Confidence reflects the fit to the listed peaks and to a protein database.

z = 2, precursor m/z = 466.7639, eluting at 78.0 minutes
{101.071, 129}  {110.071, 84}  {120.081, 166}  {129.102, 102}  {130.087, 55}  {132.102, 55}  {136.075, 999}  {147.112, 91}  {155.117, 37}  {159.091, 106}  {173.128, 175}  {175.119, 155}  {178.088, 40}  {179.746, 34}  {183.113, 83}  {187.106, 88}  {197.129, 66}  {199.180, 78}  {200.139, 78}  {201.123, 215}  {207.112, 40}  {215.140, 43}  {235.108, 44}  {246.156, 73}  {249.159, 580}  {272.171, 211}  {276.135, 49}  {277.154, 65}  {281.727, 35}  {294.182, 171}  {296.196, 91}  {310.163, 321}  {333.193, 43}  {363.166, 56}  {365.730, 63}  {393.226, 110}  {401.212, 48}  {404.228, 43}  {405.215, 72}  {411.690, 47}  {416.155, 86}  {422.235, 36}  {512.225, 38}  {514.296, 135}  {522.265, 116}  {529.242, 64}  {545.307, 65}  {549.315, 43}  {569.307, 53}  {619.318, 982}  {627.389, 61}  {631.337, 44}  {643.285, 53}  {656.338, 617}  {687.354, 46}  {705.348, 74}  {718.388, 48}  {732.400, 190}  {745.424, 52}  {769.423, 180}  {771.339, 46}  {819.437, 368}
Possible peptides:
1) ISLPEAFR	0.99
Mods: none
Formula: C43H69N11O12
Precursor mass error: +0.6 ppm
Explained intensity: 36%
Bond coverage: 6 of 7
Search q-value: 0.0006
Order not shown by the fragments: A6-F7
What each peak is: 120.08 = immonium F | 173.13 = a2 | 175.12 = y1 | 183.11 = b2-18 | 201.12 = b2 | 296.20 = b3-18 | 310.16 = y5^2 | 393.23 = y3 | 401.21 = y7-18^2 | 522.27 = y4 | 619.32 = y5 | 732.40 = y6 | 819.44 = y7
Likely interfering peptide: HYDLNQLLEPR [z=3] - 272.17 = y2 | 416.16 = b3 | 514.30 = y4 | 529.24 = b4 | 643.29 = b5 | 771.34 = b6

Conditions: Origin (species): Cricetulus griseus. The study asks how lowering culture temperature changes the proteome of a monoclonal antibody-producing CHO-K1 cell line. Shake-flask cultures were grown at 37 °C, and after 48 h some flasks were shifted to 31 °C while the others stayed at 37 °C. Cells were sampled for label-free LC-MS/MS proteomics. Experimental condition: strain: CHO-K1 (monoclonal antibody producing); material: cells; medium: SFM-II; treatment: temperature shift to 31 °C. The proteins underwent trypsin digestion. Note that the data were acquired on Orbitrap Eclipse with HCD fragmentation.